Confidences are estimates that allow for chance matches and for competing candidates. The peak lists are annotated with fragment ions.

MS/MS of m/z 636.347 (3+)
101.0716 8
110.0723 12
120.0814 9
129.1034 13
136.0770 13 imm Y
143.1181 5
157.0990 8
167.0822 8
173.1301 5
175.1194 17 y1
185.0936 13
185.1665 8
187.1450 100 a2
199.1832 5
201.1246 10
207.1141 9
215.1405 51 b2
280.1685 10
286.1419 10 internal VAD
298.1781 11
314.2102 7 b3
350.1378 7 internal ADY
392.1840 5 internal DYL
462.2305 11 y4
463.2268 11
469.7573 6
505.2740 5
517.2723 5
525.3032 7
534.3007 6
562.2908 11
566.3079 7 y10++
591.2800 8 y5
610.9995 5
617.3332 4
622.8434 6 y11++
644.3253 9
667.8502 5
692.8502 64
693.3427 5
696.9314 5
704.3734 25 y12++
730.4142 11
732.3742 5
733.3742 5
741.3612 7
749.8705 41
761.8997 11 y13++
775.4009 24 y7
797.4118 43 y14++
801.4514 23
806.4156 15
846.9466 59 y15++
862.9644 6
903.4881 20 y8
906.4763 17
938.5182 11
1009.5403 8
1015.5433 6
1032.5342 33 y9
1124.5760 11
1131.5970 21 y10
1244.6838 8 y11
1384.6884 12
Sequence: TLVADYLVEKALETGER
Confidence: very strong
PTMs: none | Calculated monoisotopic mass: 1906.0048 Da | Backbone bonds with an ion: 12 of 16 | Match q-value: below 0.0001 | Residues whose order the peaks leave open: T1-L2, A11-L12, T14-E16

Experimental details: Sample from Acididesulfobacillus acetoxydans. Recorded for this sample: strain: DSM 29876; material: cells; medium: anoxic basal medium with glycerol and yeast extract; time: mid-exponential phase; treatment: nitrate as electron acceptor (20 mM nitrate). The proteins underwent trypsin digestion. For these measurements the instrument was Orbitrap Exploris 480 and fragmentation was done by HCD.